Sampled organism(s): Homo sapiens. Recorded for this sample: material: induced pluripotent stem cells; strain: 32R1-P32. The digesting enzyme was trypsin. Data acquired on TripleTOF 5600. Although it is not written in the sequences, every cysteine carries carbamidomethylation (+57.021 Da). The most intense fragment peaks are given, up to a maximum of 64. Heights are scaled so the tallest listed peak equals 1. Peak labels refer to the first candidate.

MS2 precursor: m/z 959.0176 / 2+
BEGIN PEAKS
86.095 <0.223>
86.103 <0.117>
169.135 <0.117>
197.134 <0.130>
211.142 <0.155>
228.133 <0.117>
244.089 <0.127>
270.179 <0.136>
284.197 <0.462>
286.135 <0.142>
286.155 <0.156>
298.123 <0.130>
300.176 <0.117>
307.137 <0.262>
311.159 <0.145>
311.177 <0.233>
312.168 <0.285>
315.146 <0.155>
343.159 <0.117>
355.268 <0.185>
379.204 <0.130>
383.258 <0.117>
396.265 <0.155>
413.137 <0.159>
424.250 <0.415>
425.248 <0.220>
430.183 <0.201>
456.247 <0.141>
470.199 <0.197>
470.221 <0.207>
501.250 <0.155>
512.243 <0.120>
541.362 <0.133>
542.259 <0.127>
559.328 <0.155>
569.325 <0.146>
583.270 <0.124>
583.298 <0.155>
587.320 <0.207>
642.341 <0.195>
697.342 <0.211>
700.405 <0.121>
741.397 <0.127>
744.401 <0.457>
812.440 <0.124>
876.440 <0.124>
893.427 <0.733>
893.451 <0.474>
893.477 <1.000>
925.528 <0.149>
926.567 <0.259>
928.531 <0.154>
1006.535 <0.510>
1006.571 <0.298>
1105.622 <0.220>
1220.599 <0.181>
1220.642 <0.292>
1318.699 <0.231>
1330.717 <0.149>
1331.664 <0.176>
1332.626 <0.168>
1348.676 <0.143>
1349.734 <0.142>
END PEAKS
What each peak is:
86.095	imm. L/I
284.197	b3
343.159	int. QDV
355.268	a4
383.258	b4
456.247	int. QDVL
470.199	y3
583.298	y4
587.320	int. PVNIY
697.342	y5
812.440	b7
876.440	y7-17
893.451	y7
893.477	b8-18
1006.535	y8
1006.571	b9-18
1105.622	y9
1220.642	y10
1331.664	y11-17
1348.676	y11
Top hit: LGIVWQDVLPVNIYCK
Confidence in the match: firm, 99%
Molecular formula: C90H141N21O23S
Calculated monoisotopic mass: 1916.0230 Da
Precursor mass error: -1.2 ppm
Intensity explained: 40%
Bonds covered: 10 of 15
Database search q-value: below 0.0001
From protein: Centromere/kinetochore protein zw10 homolog (ZW10, O43264)
Position in protein: 636-651
Species: Homo sapiens
Measured neutral mass: 1916.021 Da
Order taken from the database: L1-I3, P10-V11, Y14-K16